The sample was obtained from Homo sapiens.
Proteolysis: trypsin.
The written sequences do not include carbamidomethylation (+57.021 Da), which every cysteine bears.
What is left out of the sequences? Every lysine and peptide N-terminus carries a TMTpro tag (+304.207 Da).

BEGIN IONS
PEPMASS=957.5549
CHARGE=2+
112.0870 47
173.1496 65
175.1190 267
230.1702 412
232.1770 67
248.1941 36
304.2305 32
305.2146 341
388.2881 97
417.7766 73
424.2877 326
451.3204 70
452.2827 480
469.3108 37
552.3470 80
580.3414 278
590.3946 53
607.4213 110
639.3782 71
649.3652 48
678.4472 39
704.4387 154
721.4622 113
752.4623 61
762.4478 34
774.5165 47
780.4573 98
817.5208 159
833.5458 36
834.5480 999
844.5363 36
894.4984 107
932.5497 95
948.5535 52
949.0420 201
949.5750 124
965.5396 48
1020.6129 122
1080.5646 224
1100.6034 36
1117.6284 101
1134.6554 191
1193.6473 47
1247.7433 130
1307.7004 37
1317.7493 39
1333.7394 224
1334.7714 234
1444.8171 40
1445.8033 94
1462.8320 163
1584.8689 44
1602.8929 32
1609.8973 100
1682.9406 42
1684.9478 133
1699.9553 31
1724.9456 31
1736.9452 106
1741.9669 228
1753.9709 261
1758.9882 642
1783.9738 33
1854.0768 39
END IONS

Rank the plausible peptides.
FQSLNADINKR (0.99)

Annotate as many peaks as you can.
834.5480 = y4; 452.2827 = b1; 305.2146 = tag ion; 424.2877 = a1; 580.3414 = b2; 175.1190 = y1; 1334.7714 = y9; 1080.5646 = b7; 949.0420 = parent-NH3++; 1134.6554 = y7; 1462.8320 = y10; 817.5208 = y4-NH3; 704.4387 = y3-NH3; 1247.7433 = y8; 949.5750 = y5; 1020.6129 = y6; 721.4622 = y3; 607.4213 = y2; 894.4984 = b5; 1117.6284 = y7-NH3; 780.4573 = b4; 932.5497 = y5-NH3; 1445.8033 = y10-NH3; 552.3470 = a2; 639.3782 = a3; 752.4623 = a4; 590.3946 = y2-NH3; 948.5535 = parent-H2O++; 965.5396 = b6; 649.3652 = b3-H2O; 112.0870 = immonium R-NH3; 1193.6473 = b8; 1444.8171 = y10-H2O; 1317.7493 = y9-NH3; 1307.7004 = b9; 762.4478 = b4-H2O

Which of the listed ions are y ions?
y1, y2, y3, y4, y5, y6, y7, y8, y9 and y10.

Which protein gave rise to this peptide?
Leukocyte elastase inhibitor (SERPINB1, P30740), residues 70 to 80.

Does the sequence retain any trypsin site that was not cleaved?
The chain stayed uncut after K10, which makes 1.